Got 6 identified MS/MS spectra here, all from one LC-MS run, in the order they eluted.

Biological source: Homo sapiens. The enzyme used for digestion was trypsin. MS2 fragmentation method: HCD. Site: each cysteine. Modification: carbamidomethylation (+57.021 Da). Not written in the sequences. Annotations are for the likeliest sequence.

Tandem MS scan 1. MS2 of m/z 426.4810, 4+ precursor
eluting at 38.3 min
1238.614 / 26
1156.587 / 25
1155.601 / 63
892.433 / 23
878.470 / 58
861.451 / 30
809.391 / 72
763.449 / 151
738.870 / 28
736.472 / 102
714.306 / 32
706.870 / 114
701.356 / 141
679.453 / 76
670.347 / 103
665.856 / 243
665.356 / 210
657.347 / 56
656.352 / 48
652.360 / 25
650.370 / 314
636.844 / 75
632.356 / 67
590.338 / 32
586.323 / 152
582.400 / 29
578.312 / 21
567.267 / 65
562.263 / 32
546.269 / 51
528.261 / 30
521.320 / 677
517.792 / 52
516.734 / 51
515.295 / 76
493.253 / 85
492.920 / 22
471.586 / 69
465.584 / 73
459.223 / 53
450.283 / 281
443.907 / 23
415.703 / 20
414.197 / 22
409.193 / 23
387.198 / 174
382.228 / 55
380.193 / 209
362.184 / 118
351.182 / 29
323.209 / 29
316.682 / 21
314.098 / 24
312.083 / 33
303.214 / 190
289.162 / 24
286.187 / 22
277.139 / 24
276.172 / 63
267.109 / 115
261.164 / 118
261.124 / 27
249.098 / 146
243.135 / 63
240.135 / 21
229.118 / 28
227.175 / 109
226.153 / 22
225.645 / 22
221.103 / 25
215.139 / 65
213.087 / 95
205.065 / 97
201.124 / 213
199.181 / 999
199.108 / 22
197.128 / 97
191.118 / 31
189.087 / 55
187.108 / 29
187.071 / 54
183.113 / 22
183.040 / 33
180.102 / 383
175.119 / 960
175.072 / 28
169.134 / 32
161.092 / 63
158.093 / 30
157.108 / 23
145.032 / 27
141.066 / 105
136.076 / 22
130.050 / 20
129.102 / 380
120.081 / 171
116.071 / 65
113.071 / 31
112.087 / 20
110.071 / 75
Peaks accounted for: 175.119 [y1 +R] | 303.214 [y2 +K] | 450.283 [y3 +F] | 225.645 [y3++] | 521.320 [y4 +A] | 261.164 [y4++] | 650.370 [y5 +E] | 763.449 [y6 +L] | 382.228 [y6++] | 878.470 [y7 +D] | 517.792 [y8++ +R] | 586.323 [y9++ +H] | 636.844 [y10++ +T] | 665.356 [y11++ +G] | 443.907 [y11+++] | 738.870 [y12++ +M(+15.99)] | 492.920 [y12+++] | 227.175 [b2 +LI] | 157.108 [y1-H2O] | 158.093 [y1-NH3] | 286.187 [y2-NH3] | 632.356 [y5-H2O] | 316.682 [y5-H2O++] | 861.451 [y7-NH3] | 656.352 [y11-H2O++] | 706.870 [y12-CH4SO++] | 199.181 [a2] | 201.124 [int. DL-CO] | 205.065 [int. M(+15.99)G] | 215.139 [int. LE-CO] | 229.118 [int. DL] | 243.135 [int. LE] | 276.172 [int. FK] | 409.193 [int. HRD] | 110.071 [imm. H] | 112.087 [imm. R-NH3] | 120.081 [imm. F] | 665.856 [y11++ isotope]
What it could be: {"LIM(+15.99)GTHRDLEAFKR": 0.99}
Mass error: -2.1 ppm; Source protein: Break repair meiotic recombinase recruitment factor 1 (BRME1, Q0VDD7); Order not shown by the fragments: none

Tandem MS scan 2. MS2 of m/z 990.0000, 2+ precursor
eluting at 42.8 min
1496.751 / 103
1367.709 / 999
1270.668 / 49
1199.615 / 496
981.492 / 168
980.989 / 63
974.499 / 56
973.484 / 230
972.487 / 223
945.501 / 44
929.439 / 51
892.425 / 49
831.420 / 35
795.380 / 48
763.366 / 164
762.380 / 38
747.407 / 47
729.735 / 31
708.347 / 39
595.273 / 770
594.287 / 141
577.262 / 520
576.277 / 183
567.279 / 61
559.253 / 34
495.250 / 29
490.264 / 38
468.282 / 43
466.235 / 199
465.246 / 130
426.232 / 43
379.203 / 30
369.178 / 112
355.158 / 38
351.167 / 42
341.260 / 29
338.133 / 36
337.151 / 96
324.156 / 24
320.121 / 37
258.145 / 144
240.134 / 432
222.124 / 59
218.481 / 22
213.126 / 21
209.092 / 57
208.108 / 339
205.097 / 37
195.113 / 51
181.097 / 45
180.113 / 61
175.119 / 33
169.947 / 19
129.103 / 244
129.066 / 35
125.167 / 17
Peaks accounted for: 175.119 [y1 +R] | 379.203 [y3 +FG] | 466.235 [y4 +S] | 708.347 [y6 +QN] | 795.380 [y7 +S] | 892.425 [y8 +P] | 495.250 [y9++ +P] | 1199.615 [y11 +PL] | 1270.668 [y12 +A] | 1367.709 [y13 +P] | 1496.751 [y14 +E] | 355.158 [b3 +QPE] | 208.108 [b2-H2O] | 209.092 [b2-NH3] | 337.151 [b3-H2O] | 338.133 [b3-NH3] | 465.246 [b4-H2O] | 594.287 [b5-H2O] | 595.273 [b5-NH3] | 762.380 [b7-H2O] | 763.366 [b7-NH3] | 973.484 [b9-NH3] | 980.989 [precursor-H2O++] | 981.492 [precursor-NH3++] | 195.113 [int. PP] | 205.097 [int. FG] | 240.134 [int. EK-H2O] | 258.145 [int. EK] | 426.232 [int. KEPA]
What it could be: {"QPEKEPAPLPPSQNSFGR": 0.99}
Mass error: -2.7 ppm; Source protein: Break repair meiotic recombinase recruitment factor 1 (BRME1, Q0VDD7); Order not shown by the fragments: Q1-E3, P8-L9, Q13-N14, F16-G17

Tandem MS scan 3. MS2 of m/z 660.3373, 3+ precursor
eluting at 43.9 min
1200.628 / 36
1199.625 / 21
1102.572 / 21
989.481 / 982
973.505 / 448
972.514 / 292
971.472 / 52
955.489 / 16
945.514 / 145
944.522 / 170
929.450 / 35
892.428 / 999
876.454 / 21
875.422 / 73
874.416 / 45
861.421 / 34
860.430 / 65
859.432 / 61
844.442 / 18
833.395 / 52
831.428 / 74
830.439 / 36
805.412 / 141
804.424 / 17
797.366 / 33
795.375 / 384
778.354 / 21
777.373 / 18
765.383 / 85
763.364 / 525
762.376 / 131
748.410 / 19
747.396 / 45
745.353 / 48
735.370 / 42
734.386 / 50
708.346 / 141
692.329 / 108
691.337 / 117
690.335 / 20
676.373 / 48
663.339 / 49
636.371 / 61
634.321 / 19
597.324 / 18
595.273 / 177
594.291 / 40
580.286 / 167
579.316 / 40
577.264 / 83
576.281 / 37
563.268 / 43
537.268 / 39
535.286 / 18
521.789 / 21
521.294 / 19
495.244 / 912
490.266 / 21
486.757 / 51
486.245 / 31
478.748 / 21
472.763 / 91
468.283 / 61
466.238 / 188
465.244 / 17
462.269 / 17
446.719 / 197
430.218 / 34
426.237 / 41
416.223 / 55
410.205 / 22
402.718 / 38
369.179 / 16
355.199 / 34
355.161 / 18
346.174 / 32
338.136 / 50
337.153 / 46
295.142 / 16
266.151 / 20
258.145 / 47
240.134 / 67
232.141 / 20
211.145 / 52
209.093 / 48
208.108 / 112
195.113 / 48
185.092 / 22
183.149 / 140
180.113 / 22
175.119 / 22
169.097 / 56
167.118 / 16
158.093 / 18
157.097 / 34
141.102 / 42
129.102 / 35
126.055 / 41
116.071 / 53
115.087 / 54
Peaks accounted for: 175.119 [y1 +R] | 232.141 [y2 +G] | 466.238 [y4 +SF] | 580.286 [y5 +N] | 708.346 [y6 +Q] | 795.375 [y7 +S] | 892.428 [y8 +P] | 446.719 [y8++] | 989.481 [y9 +P] | 495.244 [y9++] | 1102.572 [y10 +L] | 1199.625 [y11 +P] | 355.161 [b3 +QPE] | 158.093 [y1-NH3] | 690.335 [y6-H2O] | 777.373 [y7-H2O] | 778.354 [y7-NH3] | 874.416 [y8-H2O] | 971.472 [y9-H2O] | 486.245 [y9-H2O++] | 208.108 [b2-H2O] | 209.093 [b2-NH3] | 337.153 [b3-H2O] | 338.136 [b3-NH3] | 465.244 [b4-H2O] | 594.291 [b5-H2O] | 595.273 [b5-NH3] | 691.337 [b6-H2O] | 692.329 [b6-NH3] | 346.174 [b6-H2O++] | 762.376 [b7-H2O] | 763.364 [b7-NH3] | 859.432 [b8-H2O] | 430.218 [b8-H2O++] | 972.514 [b9-H2O] | 973.505 [b9-NH3] | 486.757 [b9-H2O++] | 535.286 [b10-H2O++] | 141.102 [int. PA-CO] | 157.097 [int. PS-CO] | 167.118 [int. PP-CO] | 169.097 [int. PA] | 183.149 [int. PL-CO] | 185.092 [int. PS] | 195.113 [int. PP] | 211.145 [int. PL] | 240.134 [int. EK-H2O] | 258.145 [int. EK] | 266.151 [int. PAP] | 355.199 [int. PEK] | 410.205 [int. PPSQ] | 426.237 [int. KEPA] | 860.430 [b8-H2O isotope]
What it could be: {"QPEKEPAPLPPSQNSFGR": 0.99}
Mass error: -0.4 ppm; Source protein: Break repair meiotic recombinase recruitment factor 1 (BRME1, Q0VDD7); Order not shown by the fragments: Q1-E3, K4-A7, S15-F16

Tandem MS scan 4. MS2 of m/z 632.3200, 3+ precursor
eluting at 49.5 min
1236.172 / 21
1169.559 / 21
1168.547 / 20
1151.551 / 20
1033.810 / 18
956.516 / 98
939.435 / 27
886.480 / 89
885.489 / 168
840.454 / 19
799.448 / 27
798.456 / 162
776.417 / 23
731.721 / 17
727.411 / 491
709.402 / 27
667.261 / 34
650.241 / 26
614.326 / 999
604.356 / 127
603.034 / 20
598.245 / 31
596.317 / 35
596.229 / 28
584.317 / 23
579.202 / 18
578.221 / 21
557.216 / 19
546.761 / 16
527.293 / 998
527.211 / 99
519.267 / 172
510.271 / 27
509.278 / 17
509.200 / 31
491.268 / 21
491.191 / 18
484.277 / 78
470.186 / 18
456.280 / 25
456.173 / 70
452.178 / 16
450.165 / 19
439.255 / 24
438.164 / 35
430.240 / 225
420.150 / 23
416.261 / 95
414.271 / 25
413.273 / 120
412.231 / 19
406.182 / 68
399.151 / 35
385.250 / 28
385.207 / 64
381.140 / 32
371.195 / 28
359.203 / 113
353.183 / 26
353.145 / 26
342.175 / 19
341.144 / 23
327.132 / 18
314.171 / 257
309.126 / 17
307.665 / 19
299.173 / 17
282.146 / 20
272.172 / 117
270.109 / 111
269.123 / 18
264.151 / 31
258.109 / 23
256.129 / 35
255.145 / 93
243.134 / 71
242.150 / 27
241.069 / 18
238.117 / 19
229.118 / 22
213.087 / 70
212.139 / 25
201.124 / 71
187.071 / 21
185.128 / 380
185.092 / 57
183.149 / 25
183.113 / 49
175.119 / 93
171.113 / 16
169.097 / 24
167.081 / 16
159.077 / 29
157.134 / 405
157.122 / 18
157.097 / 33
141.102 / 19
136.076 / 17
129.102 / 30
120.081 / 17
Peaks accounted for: 175.119 [y1 +R] | 272.172 [y2 +P] | 359.203 [y3 +S] | 430.240 [y4 +A] | 527.293 [y5 +P] | 264.151 [y5++] | 614.326 [y6 +S] | 307.665 [y6++] | 727.411 [y7 +I] | 956.516 [y10 +ASA] | 185.128 [b2 +AL] | 314.171 [b3 +E] | 484.277 [b5 +VA] | 939.435 [b10] | 1168.547 [b13 +ASA] | 255.145 [y2-NH3] | 342.175 [y3-NH3] | 412.231 [y4-H2O] | 509.278 [y5-H2O] | 510.271 [y5-NH3] | 596.317 [y6-H2O] | 709.402 [y7-H2O] | 157.134 [a2] | 456.280 [a5] | 141.102 [int. PA-CO] | 157.097 [int. SP-CO] | 159.077 [int. AS] | 167.081 [int. SP-H2O] | 169.097 [int. PA] | 171.113 [int. VA] | 183.113 [int. IS-H2O] | 185.092 [int. SP] | 187.071 [int. GQ(+0.98)] | 201.124 [int. IS] | 213.087 [int. PD] | 229.118 [int. EV] | 238.117 [int. SPA-H2O] | 243.134 [int. LE] | 256.129 [int. SPA] | 258.109 [int. GQ(+0.98)A] | 270.109 [int. GPD] | 327.132 [int. GPDG] | 341.144 [int. AGPD] | 353.183 [int. PASP] | 399.151 [int. PDGQ(+0.98)] | 470.186 [int. PDGQ(+0.98)A] | 1169.559 [b13 isotope]
What it could be: {"ALEVAGPDGQ(+0.98)ASAISPASPR": 0.98}
Mass error: -2.7 ppm; Source protein: Break repair meiotic recombinase recruitment factor 1 (BRME1, Q0VDD7); Order not shown by the fragments: A1-L2, V4-A5, G6-Q10, A11-A13

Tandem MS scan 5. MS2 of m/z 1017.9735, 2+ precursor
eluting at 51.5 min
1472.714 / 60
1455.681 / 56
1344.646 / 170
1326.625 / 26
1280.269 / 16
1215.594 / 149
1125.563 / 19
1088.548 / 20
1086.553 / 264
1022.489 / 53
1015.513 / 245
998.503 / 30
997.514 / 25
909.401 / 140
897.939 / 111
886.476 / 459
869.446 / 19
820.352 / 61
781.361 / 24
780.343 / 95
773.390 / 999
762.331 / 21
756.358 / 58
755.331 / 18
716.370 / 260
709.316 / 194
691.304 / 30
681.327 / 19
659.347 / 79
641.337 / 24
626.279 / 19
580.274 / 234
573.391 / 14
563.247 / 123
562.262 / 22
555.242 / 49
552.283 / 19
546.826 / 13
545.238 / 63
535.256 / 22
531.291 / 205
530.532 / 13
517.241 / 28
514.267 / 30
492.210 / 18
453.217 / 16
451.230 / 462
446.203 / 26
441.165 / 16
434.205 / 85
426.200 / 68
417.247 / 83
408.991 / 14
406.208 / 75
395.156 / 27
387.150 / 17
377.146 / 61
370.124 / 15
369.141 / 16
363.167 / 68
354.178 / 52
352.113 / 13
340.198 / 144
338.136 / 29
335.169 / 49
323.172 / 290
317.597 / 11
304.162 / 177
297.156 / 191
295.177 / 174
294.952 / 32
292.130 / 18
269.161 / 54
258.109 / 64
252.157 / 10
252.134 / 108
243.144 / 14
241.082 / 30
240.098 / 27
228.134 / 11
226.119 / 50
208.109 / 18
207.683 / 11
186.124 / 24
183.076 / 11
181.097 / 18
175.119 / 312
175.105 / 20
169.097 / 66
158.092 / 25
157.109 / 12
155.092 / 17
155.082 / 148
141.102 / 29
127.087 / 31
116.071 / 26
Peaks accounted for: 175.119 [y1 +R] | 304.162 [y2 +E] | 417.247 [y3 +L] | 531.291 [y4 +N] | 659.347 [y5 +Q] | 716.370 [y6 +G] | 773.390 [y7 +G] | 886.476 [y8 +L] | 1015.513 [y9 +E] | 1086.553 [y10 +A] | 1215.594 [y11 +E] | 1344.646 [y12 +E] | 1472.714 [y13 +Q] | 897.939 [y17++] | 241.082 [b2 +(-17.03)-QE] | 338.136 [b3 +P] | 395.156 [b4 +G] | 492.210 [b5 +P] | 563.247 [b6 +A] | 691.304 [b7 +Q] | 820.352 [b8 +E] | 157.109 [y1-H2O] | 158.092 [y1-NH3] | 514.267 [y4-NH3] | 641.337 [y5-H2O] | 756.358 [y7-NH3] | 869.446 [y8-NH3] | 997.514 [y9-H2O] | 998.503 [y9-NH3] | 1326.625 [y12-H2O] | 1455.681 [y13-NH3] | 377.146 [b4-H2O] | 545.238 [b6-H2O] | 535.256 [a6] | 127.087 [int. PG-CO] | 141.102 [int. PA-CO] | 155.082 [int. PG] | 169.097 [int. PA] | 226.119 [int. GPA] | 228.134 [int. NL] | 240.098 [int. QE-H2O] | 252.134 [int. PGP] | 258.109 [int. QE] | 297.156 [int. PAQ] | 323.172 [int. PGPA] | 354.178 [int. GPAQ] | 369.141 [int. QEE-H2O] | 387.150 [int. QEE] | 426.200 [int. PAQE] | 451.230 [int. PGPAQ] | 555.242 [int. PAQEE] | 580.274 [int. PGPAQE] | 626.279 [int. PAQEEA]
What it could be: {"(-17.03)-QEPGPAQEEAELGGQNLER": 0.99}
Mass error: +1.7 ppm; Source protein: Break repair meiotic recombinase recruitment factor 1 (BRME1, Q0VDD7); Order not shown by the fragments: Q1-E2

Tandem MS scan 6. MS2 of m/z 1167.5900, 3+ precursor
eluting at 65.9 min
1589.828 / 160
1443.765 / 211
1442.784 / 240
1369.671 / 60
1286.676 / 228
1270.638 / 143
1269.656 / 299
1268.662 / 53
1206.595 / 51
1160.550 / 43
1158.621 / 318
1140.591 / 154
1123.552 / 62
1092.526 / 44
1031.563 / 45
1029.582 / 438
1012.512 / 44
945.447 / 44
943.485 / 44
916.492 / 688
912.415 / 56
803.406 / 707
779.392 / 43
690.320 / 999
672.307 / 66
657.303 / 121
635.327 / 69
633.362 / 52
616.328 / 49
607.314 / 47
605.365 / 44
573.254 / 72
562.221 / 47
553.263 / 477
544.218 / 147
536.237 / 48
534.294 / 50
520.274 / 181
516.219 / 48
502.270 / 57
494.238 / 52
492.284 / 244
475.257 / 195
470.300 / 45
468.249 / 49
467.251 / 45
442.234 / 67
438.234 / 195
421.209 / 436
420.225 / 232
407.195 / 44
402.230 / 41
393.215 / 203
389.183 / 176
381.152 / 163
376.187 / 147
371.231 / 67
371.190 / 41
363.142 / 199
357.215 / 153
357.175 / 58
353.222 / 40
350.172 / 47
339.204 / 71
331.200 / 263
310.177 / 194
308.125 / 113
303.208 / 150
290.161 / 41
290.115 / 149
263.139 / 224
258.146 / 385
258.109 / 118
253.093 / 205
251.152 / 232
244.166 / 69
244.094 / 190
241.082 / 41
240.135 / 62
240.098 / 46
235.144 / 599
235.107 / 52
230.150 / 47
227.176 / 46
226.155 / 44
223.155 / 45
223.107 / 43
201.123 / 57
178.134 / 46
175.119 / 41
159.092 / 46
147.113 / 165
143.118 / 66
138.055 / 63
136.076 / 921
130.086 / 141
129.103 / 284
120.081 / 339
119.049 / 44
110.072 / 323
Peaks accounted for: 147.113 [y1 +K] | 310.177 [y2 +Y] | 438.234 [y3 +Q] | 553.263 [y4 +D] | 690.320 [y5 +H] | 803.406 [y6 +I] | 916.492 [y7 +I] | 1029.582 [y8 +I] | 1158.621 [y9 +E] | 1286.676 [y10 +Q] | 1442.784 [y12 +GV] | 1589.828 [y13 +F] | 263.139 [b2 +VY] | 350.172 [b3 +S] | 407.195 [b4 +G] | 520.274 [b5 +I] | 633.362 [b6 +L] | 129.103 [y1-H2O] | 130.086 [y1-NH3] | 420.225 [y3-H2O] | 421.209 [y3-NH3] | 536.237 [y4-NH3] | 672.307 [y5-H2O] | 1140.591 [y9-H2O] | 1268.662 [y10-H2O] | 1269.656 [y10-NH3] | 635.327 [y10-NH3++] | 389.183 [b4-H2O] | 502.270 [b5-H2O] | 1443.765 [b13-H2O] | 235.144 [a2] | 492.284 [a5] | 605.365 [a6] | 223.155 [int. IH-CO] | 227.176 [int. IL] | 230.150 [int. KE-CO] | 235.107 [int. SF] | 240.098 [int. QE-H2O] | 240.135 [int. KE-H2O] | 244.094 [int. DQ] | 251.152 [int. IH] | 253.093 [int. HD] | 258.109 [int. QE] | 258.146 [int. KE] | 290.115 [int. YSG-H2O] | 308.125 [int. YSG] | 353.222 [int. EIK-H2O] | 357.175 [int. VQE] | 371.190 [int. QEI] | 371.231 [int. EIK] | 381.152 [int. HDQ] | 494.238 [int. IHDQ] | 544.218 [int. HDQY] | 110.072 [imm. H] | 120.081 [imm. F] | 136.076 [imm. Y]
What it could be: {"VYSGILNQSEIKEDTSFFGVQEIIIHDQYK": 0.99}
Mass error: -0.8 ppm; Source protein: Coagulation factor XI (F11, P03951); Order not shown by the fragments: V1-Y2, N7-F17, G19-V20